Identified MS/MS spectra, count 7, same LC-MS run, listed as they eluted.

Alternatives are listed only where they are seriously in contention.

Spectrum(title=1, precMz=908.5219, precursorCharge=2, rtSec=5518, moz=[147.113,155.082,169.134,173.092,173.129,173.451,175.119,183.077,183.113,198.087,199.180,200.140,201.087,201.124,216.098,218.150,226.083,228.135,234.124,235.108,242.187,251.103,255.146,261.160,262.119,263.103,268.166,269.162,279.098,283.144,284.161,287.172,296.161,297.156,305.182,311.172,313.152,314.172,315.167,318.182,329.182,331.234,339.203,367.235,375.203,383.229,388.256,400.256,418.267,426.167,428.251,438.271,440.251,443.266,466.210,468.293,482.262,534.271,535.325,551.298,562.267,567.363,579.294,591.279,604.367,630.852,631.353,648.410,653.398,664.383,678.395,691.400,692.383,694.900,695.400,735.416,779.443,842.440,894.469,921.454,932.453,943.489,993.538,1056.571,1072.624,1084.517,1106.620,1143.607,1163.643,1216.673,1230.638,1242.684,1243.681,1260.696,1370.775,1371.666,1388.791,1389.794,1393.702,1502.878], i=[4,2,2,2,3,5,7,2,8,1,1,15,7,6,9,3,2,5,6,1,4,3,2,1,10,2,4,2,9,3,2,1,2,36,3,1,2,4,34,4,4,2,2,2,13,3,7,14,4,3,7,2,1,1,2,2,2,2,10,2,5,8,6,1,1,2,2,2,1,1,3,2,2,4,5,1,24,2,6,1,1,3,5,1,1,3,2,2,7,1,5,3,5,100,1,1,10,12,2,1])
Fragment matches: y(1) +R at 175.119, y(6) at 678.395, y(7) +T at 779.443, y(8) +D at 894.469, y(9) +V at 993.538, y(10) +L at 1106.620, y(11) +G at 1163.643, y(12) +P at 1260.696, y(12)++ at 630.852, y(13) +K at 1388.791, y(13)++ at 694.900, b(2) +VT at 201.124, b(3) +N at 315.167, b(4) +I at 428.251, b(6) +KP at 653.398, y(12)-H2O at 1242.684, y(12)-NH3 at 1243.681, y(13)-H2O at 1370.775, b(2)-H2O at 183.113, b(3)-H2O at 297.156, a(2) at 173.129, a(3) at 287.172, a(4) at 400.256, internal-PG at 155.082, internal-TN-H2O at 198.087, internal-NI-CO at 200.140, internal-TN at 216.098, internal-NI at 228.135, internal-FS at 235.108, internal-IK at 242.187, internal-PGL at 268.166, internal-TNI-H2O at 311.172, internal-TNI at 329.182, internal-PGLV at 367.235, internal-PGLVD at 482.262, y(12)++ M+1 at 631.353, y(13)++ M+1 at 695.400, y(13) M+1 at 1389.794
Peptide matches:
1) VTNIKPGLVDTGFSLVR (very strong, 99%)
Elemental formula: C82H138N22O24
Cleavages seen: 11 of 16
Protein: Oxidoreductase, short chain dehydrogenase/reductase family protein (sdh2, D5RB91)
Residues whose order the peaks leave open: V1-T2, G12-V16

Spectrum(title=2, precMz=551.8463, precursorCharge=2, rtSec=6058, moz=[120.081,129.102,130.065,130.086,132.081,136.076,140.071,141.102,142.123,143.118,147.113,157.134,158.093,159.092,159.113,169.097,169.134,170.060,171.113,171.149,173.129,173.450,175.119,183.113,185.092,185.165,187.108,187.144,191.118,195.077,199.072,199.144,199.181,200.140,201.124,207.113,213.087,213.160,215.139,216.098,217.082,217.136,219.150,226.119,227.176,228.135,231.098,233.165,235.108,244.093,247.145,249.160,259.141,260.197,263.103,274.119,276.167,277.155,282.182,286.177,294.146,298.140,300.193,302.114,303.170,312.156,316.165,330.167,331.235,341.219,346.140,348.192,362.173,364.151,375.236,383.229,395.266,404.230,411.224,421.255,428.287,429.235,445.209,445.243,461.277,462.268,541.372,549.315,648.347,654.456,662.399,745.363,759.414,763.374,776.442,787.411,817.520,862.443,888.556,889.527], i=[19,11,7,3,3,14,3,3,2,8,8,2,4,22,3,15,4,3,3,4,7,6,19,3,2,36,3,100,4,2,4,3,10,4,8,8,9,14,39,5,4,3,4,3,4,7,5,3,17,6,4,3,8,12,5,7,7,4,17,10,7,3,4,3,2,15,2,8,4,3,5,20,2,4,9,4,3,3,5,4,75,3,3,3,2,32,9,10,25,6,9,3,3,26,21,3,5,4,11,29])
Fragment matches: y(1) +K at 147.113, y(2) +I at 260.197, y(3) +A at 331.235, y(4) +P at 428.287, y(5) +I at 541.372, y(6) +L at 654.456, y(7) +Y at 817.520, y(8) +A at 888.556, b(2) +TL at 215.139, b(3) +A at 286.177, y(1)-H2O at 129.102, y(1)-NH3 at 130.086, a(2) at 187.144, internal-IPA at 282.182, internal-LAY at 348.192, internal-LIPA at 395.266, internal-LAYL at 461.277, immonium Y at 136.076
Peptide matches:
1) TLAYLIPAIK (very strong, 99%)
Elemental formula: C54H91N11O13
Cleavages seen: 8 of 9
Protein: DNA 5'-3' helicase (HMPREF0397_0583, D5RBJ8)
Residues whose order the peaks leave open: T1-L2

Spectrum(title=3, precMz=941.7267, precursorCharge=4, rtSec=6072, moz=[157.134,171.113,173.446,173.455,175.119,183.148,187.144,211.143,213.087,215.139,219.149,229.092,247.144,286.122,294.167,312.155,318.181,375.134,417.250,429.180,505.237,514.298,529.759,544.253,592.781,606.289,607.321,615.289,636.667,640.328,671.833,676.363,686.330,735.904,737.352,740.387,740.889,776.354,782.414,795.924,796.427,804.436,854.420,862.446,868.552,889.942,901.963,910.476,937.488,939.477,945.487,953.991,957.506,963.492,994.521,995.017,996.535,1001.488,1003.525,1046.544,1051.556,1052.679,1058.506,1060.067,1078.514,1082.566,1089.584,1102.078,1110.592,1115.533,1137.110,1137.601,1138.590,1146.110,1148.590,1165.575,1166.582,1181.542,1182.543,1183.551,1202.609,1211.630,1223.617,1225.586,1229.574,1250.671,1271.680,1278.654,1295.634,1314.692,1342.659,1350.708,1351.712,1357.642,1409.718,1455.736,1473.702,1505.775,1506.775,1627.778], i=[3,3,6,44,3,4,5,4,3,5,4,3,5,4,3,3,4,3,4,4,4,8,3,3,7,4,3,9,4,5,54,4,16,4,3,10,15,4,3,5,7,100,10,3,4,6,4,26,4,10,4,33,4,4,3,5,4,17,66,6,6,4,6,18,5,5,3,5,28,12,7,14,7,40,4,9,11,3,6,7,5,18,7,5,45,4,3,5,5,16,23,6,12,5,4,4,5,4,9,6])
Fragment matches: y(10) at 1089.584, y(12) +PQ at 1314.692, y(13)++ +R at 735.904, y(14)++ +H at 804.436, y(16)++ +PD at 910.476, y(16)+++ at 607.321, y(17)++ +S at 953.991, y(18)++ +V at 1003.525, y(19)++ +I at 1060.067, y(20)++ +T at 1110.592, y(21)++ +A at 1146.110, y(22)++ +M at 1211.630, y(28)+++ at 994.521, b(4) at 429.180, b(6) +TR at 686.330, b(8) +PA at 854.420, b(9) +F at 1001.488, b(10) +G at 1058.506, b(10)++ at 529.759, b(11) +G at 1115.533, b(12) +N at 1229.574, b(12)++ at 615.289, b(13) +L at 1342.659, b(13)++ at 671.833, b(14) +M at 1473.702, b(14)++ at 737.352, y(14)-NH3++ at 795.924, y(16)-NH3++ at 901.963, y(17)-NH3++ at 945.487, y(18)-NH3++ at 995.017, y(19)-NH3++ at 1051.556, y(20)-NH3++ at 1102.078, y(21)-H2O++ at 1137.110, y(21)-NH3++ at 1137.601, b(9)-CH4SO at 937.488, b(12)-CH4SO at 1165.575, b(12)-H2O++ at 606.289, b(13)-CH4SO at 1278.654, b(16)-H2O at 1627.778, internal-LG at 171.113, internal-TI-CO at 187.144, internal-PD at 213.087, internal-TI at 215.139, internal-GGN at 229.092, internal-HR at 294.167, internal-PAFGGN at 544.253, y(14)-NH3++ M+1 at 796.427, b(12)-CH4SO M+1 at 1166.582
Peptide matches:
1) [Gln->pyro-Glu]-QLGM[Oxidation]TRPAFGGNLMATIVSPDHRPQMATVRPGVMK (strong, 90%)
Elemental formula: C162H267N49O46S4
Cleavages seen: 19 of 34
Protein: Electron transfer flavoprotein FAD-binding domain protein (etfA, D5RDU7)
Residues whose order the peaks leave open: Q1-M4, T5-R6, P20-D21, P24-Q25, M26-K35

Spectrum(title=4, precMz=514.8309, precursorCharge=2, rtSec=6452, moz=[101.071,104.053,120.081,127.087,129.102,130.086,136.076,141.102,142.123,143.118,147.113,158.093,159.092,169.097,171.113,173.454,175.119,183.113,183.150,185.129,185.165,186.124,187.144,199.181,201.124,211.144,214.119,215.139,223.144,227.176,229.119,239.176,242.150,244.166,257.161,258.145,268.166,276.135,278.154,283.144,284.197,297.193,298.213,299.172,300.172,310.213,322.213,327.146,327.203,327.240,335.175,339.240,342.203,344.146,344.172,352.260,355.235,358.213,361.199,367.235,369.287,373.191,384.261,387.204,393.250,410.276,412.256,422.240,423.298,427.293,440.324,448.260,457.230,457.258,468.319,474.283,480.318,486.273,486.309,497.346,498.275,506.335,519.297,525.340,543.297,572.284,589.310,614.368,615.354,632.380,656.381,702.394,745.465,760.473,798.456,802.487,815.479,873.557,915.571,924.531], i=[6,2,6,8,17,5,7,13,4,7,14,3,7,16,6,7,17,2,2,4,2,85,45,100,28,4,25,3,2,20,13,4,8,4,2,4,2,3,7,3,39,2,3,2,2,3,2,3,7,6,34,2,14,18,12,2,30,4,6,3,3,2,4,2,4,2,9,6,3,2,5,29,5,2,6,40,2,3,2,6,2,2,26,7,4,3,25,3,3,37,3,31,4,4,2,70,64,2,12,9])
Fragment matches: y(1) +K at 147.113, y(2) +M at 278.154, y(3) +G at 335.175, y(4) +L at 448.260, y(5) +A at 519.297, y(6) +L at 632.380, y(7) +I at 745.465, y(8) +G at 802.487, y(9) +I at 915.571, b(2) +II at 227.176, b(3) +G at 284.197, y(1)-H2O at 129.102, y(1)-NH3 at 130.086, y(6)-NH3 at 615.354, a(2) at 199.181, internal-ALG at 242.150, internal-ILA at 298.213, internal-GILA at 355.235, internal-ALGM at 373.191, immonium M at 104.053
Peptide matches:
1) IIGILALGMK (very strong, 99%)
Elemental formula: C48H89N11O11S
Cleavages seen: 9 of 9
Protein: Phosphoglucosamine mutase (glmM, Q8R6A7)
Residues whose order the peaks leave open: none
Probable co-eluting peptide: NVLIDLWR [z=2] - y(1) at 175.119, b(2) at 214.119, b(3) at 327.203, y(2) at 361.199, y(3) at 474.283, y(4) at 589.310, y(5) at 702.394, y(6) at 815.479

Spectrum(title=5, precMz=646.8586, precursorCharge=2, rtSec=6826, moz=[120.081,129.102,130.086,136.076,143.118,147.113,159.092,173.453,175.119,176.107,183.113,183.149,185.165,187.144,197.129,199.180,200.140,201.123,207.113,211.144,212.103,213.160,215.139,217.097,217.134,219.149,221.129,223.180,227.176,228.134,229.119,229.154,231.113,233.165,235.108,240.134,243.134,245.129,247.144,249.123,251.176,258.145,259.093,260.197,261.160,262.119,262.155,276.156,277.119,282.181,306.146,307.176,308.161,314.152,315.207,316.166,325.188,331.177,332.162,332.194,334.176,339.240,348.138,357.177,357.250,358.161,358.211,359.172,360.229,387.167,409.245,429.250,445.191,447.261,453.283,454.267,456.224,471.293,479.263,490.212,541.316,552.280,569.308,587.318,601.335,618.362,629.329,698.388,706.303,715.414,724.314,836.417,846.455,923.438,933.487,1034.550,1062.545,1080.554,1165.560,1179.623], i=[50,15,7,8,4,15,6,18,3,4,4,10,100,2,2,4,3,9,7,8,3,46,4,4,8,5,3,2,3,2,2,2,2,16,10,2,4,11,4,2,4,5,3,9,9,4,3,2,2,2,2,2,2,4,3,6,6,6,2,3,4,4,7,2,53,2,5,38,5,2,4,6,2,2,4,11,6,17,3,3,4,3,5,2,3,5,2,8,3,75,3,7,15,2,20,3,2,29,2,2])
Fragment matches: y(1) +K at 147.113, y(2) +L at 260.197, y(3) +P at 357.250, y(4) +N at 471.293, y(5) +F at 618.362, y(6) +P at 715.414, y(6)++ at 358.211, y(7) +M at 846.455, y(8) +S at 933.487, y(9) +F at 1080.554, y(10) +V at 1179.623, b(2) +IV at 213.160, b(3) +F at 360.229, b(4) +S at 447.261, y(1)-H2O at 129.102, y(1)-NH3 at 130.086, y(3)-H2O at 339.240, y(4)-H2O at 453.283, y(4)-NH3 at 454.267, y(5)-NH3 at 601.335, y(6)-NH3 at 698.388, y(9)-H2O at 1062.545, b(4)-H2O at 429.250, a(2) at 185.165, internal-PL-CO at 183.149, internal-FS-CO at 207.113, internal-PL at 211.144, internal-NP at 212.103, internal-FS-H2O at 217.097, internal-PF-CO at 217.134, internal-VF-CO at 219.149, internal-FS at 235.108, internal-PF at 245.129, internal-VF at 247.144, internal-FN at 262.119, internal-VFS-H2O at 316.166, internal-NPL at 325.188, internal-VFS at 334.176, internal-PFN at 359.172, internal-PFNP at 456.224, internal-MPFN at 490.212, internal-PFNPL at 569.308, immonium F at 120.081
Peptide matches:
1) IVFSMPFNPLK (very strong, 99%)
Elemental formula: C63H97N13O14S
Cleavages seen: 10 of 10
Protein: Methyltransferase domain protein (HMPREF0397_1776, D5REZ1)
Residues whose order the peaks leave open: none

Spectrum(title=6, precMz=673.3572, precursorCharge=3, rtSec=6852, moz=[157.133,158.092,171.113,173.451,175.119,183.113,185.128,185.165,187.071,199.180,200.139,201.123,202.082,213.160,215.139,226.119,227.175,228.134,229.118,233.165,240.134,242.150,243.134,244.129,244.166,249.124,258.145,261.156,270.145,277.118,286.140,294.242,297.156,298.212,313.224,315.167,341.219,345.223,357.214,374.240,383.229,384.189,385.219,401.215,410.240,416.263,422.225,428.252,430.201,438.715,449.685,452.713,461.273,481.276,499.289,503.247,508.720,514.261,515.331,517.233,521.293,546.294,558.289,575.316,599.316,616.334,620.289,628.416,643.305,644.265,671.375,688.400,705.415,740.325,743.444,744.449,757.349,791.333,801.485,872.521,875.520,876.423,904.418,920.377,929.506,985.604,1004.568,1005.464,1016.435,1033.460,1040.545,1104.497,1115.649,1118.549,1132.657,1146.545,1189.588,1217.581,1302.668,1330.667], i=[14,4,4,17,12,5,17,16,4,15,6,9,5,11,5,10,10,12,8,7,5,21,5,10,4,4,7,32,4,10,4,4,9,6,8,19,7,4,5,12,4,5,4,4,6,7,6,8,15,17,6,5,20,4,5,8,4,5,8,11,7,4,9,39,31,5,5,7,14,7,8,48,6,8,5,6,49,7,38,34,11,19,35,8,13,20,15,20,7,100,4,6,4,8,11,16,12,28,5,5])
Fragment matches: y(2) +NK at 261.156, y(3) +L at 374.240, y(4) +S at 461.273, y(5) +N at 575.316, y(6) +L at 688.400, y(7) +L at 801.485, y(8) +A at 872.521, y(9) +L at 985.604, b(2) +ID at 229.118, b(3) +R at 385.219, b(4) +E at 514.261, b(5) +E at 643.305, b(6) +N at 757.349, b(7) +F at 904.418, b(7)++ at 452.713, b(8) +E at 1033.460, b(8)++ at 517.233, b(9) +L at 1146.545, b(10) +A at 1217.581, b(11) +L at 1330.667, y(2)-NH3 at 244.129, y(3)-NH3 at 357.214, y(5)-NH3 at 558.289, y(6)-NH3 at 671.375, y(8)-NH3++ at 428.252, b(4)-NH3++ at 249.124, b(6)-NH3 at 740.325, b(8)-NH3 at 1016.435, b(8)-NH3++ at 508.720, a(2) at 201.123, a(7) at 876.423, a(8) at 1005.464, a(9) at 1118.549, a(10) at 1189.588, a(11) at 1302.668, internal-LA-CO at 157.133, internal-LA at 185.128, internal-LL-CO at 199.180, internal-LN-CO at 200.139, internal-NS at 202.082, internal-EL-CO at 215.139, internal-LL at 227.175, internal-LN at 228.134, internal-EL at 243.134, internal-FE at 277.118, internal-LNS-H2O at 297.156, internal-LAL at 298.212, internal-LNS at 315.167, internal-LLN at 341.219
Peptide matches:
1) IDREENFELALLNSLNK (very strong, 99%)
Elemental formula: C88H144N24O30
Cleavages seen: 14 of 16
Protein: ATP synthase, subunit C (ntpC, D5RFM9)
Residues whose order the peaks leave open: I1-D2, N16-K17

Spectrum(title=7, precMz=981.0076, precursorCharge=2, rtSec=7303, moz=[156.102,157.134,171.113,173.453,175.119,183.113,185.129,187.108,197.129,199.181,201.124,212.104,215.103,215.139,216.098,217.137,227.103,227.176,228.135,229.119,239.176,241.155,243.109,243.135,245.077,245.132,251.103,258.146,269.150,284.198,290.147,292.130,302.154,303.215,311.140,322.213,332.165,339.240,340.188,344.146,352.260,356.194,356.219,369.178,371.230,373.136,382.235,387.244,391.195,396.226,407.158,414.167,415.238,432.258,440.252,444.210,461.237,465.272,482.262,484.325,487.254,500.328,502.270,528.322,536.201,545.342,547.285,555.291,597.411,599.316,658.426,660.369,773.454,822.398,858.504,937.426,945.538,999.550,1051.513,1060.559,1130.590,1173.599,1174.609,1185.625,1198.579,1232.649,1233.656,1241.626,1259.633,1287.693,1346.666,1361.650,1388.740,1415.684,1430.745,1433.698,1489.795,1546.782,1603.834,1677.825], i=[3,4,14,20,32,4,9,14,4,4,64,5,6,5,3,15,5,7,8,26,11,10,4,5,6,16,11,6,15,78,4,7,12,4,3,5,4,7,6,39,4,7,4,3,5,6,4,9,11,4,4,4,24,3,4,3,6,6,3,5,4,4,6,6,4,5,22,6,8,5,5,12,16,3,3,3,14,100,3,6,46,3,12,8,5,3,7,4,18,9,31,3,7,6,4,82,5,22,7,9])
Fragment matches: y(1) +R at 175.119, y(2) +D at 290.147, y(3) +T at 391.195, y(5) +GV at 547.285, y(6) +L at 660.369, y(7) +L at 773.454, y(9) +PE at 999.550, y(10) +M at 1130.590, y(11) +E at 1259.633, y(12) +S at 1346.666, y(13) +S at 1433.698, y(14) +I at 1546.782, y(15) +M at 1677.825, b(2) +GI at 171.113, b(3) +I at 284.198, b(4) +M at 415.238, b(5) +I at 528.322, y(11)-H2O at 1241.626, y(13)-H2O at 1415.684, a(4) at 387.244, a(5) at 500.328, internal-IS-H2O at 183.113, internal-II-CO at 199.181, internal-IS at 201.124, internal-EL-CO at 215.139, internal-IM-CO at 217.137, internal-PE at 227.103, internal-II at 227.176, internal-EL at 243.135, internal-IM at 245.132, internal-GVT at 258.146, internal-MIS at 332.165, internal-PEL at 340.188, internal-ELL at 356.219, internal-LGVT at 371.230
Peptide matches:
1) GIIMISSEMPELLGVTDR (very strong, 99%)
Elemental formula: C84H145N21O28S2
Cleavages seen: 14 of 17
Protein: Galactose/methyl galactoside import ATP-binding protein MglA (mglA, Q8REE1)
Residues whose order the peaks leave open: G1-I2, P10-E11, G14-V15

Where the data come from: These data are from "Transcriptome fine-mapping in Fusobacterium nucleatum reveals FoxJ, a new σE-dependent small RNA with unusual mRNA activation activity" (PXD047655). Organism(s): Fusobacterium nucleatum subsp. nucleatum ATCC 23726. The study maps transcript 5' and 3' ends in Fusobacterium nucleatum and characterises FoxJ, a sigma E-dependent small RNA. Proteomics compared cells overexpressing FoxJ from a plasmid with empty-plasmid controls, by analysis of an excised SDS gel band and by label-free total proteome analysis. The sample: strain: ATCC 23726; material: cells; genome: NZ_CP028109.1. Proteins were cut into peptides with trypsin. Instrument = Orbitrap Fusion; fragmentation = HCD.